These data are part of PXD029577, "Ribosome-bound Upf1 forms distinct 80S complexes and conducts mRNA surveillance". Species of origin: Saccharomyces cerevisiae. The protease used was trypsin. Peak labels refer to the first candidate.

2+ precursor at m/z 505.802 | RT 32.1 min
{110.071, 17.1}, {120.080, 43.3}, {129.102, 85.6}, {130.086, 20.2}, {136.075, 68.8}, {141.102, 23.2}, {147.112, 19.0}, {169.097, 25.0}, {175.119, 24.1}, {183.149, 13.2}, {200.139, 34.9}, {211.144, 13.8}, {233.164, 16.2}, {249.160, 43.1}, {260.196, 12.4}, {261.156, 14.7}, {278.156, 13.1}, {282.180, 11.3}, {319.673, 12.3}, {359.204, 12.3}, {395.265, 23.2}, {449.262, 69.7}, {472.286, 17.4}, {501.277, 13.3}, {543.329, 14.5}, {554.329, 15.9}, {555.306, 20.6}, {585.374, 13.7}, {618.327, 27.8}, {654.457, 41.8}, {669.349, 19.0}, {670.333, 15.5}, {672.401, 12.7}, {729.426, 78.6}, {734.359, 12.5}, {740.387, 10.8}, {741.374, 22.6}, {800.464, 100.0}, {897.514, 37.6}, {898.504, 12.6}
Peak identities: 175.12 -> y1 +R; 359.20 -> y3 +SP; 472.29 -> y4 +L; 585.37 -> y5 +L; 672.40 -> y6 +S; 729.43 -> y7 +G; 800.46 -> y8 +A; 897.51 -> y9 +P; 449.26 -> y9^2; 211.14 -> b2 +IP; 282.18 -> b3 +A; 183.15 -> a2
Proposed peptide: IPAGSLLSPR
How sure: 0.99
Modifications: none
Formula: C45H79N13O13
Species: Saccharomyces cerevisiae
Neutral mass: 1009.589 Da